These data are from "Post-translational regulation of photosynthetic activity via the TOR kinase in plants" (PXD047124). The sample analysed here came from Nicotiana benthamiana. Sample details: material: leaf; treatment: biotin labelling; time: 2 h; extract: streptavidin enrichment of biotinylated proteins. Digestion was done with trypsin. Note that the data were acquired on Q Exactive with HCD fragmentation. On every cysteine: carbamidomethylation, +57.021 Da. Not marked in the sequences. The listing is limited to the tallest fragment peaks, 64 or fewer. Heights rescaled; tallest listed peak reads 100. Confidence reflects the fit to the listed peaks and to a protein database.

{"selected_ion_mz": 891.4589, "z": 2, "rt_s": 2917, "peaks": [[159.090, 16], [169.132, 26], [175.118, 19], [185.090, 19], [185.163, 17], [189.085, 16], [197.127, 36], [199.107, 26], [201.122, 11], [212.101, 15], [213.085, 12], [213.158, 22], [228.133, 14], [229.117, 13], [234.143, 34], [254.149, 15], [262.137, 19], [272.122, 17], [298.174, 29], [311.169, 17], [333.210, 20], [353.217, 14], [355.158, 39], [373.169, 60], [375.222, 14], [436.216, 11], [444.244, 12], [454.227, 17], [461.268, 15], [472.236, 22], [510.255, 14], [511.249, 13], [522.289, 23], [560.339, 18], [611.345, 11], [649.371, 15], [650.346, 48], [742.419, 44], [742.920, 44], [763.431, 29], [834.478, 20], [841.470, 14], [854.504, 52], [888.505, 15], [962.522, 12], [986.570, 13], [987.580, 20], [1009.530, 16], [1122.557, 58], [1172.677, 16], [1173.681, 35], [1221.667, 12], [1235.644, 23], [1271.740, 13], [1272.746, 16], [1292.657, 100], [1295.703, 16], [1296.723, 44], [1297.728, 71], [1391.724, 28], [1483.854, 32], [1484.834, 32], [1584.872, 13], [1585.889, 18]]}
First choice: STTTVGLCQALGAFLDK
Estimated probability: 0.99
Theoretical neutral mass: 1780.9029 Da
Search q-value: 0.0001
Precursor neutral mass: 1780.903 Da
Peak assignments: b2 (189.085), y2 (262.137), b3-H2O (272.122), b4-H2O (373.169), y3 (375.222), b5-H2O (472.236), y4 (522.289), y6 (650.346), y7 (763.431), y8 (834.478), y9 (962.522), y10 (1122.557), y11 (1235.644), y12 (1292.657), y13 (1391.724)